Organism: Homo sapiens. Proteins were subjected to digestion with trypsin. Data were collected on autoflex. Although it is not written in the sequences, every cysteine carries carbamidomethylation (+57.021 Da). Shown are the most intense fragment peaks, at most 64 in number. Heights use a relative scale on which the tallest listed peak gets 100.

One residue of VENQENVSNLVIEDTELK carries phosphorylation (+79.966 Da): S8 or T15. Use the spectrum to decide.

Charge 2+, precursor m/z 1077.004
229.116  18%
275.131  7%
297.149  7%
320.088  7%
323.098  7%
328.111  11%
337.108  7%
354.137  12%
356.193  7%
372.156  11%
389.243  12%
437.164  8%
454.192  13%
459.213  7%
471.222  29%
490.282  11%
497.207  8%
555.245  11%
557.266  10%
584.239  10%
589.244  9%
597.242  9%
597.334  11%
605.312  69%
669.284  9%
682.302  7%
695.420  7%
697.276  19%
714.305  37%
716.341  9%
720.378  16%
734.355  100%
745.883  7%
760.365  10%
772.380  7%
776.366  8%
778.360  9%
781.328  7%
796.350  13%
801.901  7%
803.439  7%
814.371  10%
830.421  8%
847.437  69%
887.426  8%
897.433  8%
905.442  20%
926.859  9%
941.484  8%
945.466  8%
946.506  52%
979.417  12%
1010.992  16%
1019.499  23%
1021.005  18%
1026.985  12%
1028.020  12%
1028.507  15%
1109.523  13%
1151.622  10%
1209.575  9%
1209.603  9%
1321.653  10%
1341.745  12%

The answer is S8, corresponding to VENQENVS[Phospho]NLVIEDTELK. Localization to S8 is in line with y(5) at 605.312, y(6) at 734.355 and y(7) at 847.437; localization to T15 is not.

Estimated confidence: 0.99
Peak annotations: 389.24 [y(3) +ELK], 490.28 [y(4) +T], 605.31 [y(5) +D], 734.36 [y(6) +E], 847.44 [y(7) +I], 946.51 [y(8) +V], 229.12 [b(2) +VE], 471.22 [b(4) +NQ], 714.31 [b(6) +EN], 716.34 [y(6)-H2O], 830.42 [y(7)-NH3], 454.19 [b(4)-NH3], 697.28 [b(6)-NH3], 796.35 [b(7)-NH3], 1109.52 [b(10)-H3PO4], 1028.02 [precursor-H3PO4^2+]